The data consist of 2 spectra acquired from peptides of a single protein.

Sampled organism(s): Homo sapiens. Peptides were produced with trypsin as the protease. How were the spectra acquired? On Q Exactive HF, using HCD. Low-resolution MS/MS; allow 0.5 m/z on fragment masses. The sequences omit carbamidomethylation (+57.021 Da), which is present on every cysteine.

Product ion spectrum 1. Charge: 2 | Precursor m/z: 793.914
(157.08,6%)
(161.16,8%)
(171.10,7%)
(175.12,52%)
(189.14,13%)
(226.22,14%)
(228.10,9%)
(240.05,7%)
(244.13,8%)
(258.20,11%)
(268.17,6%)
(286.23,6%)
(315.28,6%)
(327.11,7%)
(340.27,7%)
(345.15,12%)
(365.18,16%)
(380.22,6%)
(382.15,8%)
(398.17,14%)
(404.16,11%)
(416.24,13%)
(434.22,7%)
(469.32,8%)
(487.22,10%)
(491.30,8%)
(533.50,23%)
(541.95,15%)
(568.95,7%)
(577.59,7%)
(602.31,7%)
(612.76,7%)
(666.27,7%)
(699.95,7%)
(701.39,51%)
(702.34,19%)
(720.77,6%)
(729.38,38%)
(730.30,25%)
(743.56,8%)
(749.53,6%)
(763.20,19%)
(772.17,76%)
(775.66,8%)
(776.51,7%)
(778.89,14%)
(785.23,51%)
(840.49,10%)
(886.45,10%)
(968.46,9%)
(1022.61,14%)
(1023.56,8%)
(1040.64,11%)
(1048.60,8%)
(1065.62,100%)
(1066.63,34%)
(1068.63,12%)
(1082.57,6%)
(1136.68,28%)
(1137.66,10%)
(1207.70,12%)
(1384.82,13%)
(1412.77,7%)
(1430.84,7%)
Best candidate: TSSSAAPQRPISTQR [0.99]
Marked peaks:
y9-17: 1065.62
y1: 175.12
y6: 701.39
precursor-18^2: 785.23
y9-17 isotope: 1066.63
y10-17: 1136.68
y6 isotope: 702.34
y9^2: 541.95
b2: 189.14
b5-18: 416.24
b4-18: 345.15
y11-17: 1207.70
y3: 404.16
b3-18: 258.20
y7-17: 840.49
b9: 886.45
b6-18: 487.22
y10-17 isotope: 1137.66
y8-17: 968.46
y4: 491.30
y14^2: 743.56
a2: 161.16
b5: 434.22
b7: 602.31
y13^2: 699.95
y11^2: 612.76
b14: 1412.77
y10^2: 577.59
b2-18: 171.10
y9: 1082.57
y2-17: 286.23
y1-18: 157.08

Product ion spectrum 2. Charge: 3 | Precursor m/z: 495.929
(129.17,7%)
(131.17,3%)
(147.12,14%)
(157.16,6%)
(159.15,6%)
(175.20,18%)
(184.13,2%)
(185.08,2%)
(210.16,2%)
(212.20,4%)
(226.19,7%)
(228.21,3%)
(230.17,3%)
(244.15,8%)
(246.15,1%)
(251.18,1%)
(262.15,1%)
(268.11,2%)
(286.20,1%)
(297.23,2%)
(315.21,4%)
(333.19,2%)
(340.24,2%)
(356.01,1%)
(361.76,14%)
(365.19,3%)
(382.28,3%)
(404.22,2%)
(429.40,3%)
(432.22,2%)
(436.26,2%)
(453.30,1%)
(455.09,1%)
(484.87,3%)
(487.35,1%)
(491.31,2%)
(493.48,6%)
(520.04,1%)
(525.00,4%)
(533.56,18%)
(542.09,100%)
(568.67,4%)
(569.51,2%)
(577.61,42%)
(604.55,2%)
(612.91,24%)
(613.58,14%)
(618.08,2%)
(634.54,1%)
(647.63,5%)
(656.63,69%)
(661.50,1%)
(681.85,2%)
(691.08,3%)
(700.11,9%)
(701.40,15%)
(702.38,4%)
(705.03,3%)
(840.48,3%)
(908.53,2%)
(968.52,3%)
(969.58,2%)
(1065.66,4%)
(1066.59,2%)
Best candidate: SSSAAPQRPISTQR [0.99]
Marked peaks:
y9^2 or b11^2: 542.09
y12^2 or b13^2: 656.63
y10^2: 577.61
y11^2: 612.91
y1 or b2: 175.20
y6: 701.40
a2: 147.12
y9^3: 361.76
y13^2: 700.11
b3-18: 244.15
y8^2: 493.48
y6 isotope: 702.38
y7^2: 429.40
y13-18^2: 691.08
y4: 491.31

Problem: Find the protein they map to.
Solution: Microtubule-associated protein RP/EB family member 1 (MAPRE1, Q15691).

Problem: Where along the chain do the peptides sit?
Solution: TSSSAAPQRPISTQR (154-168), SSSAAPQRPISTQR (155-168).

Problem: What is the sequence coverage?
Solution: The peptides cover 15 of the 268 residues, i.e. 6%.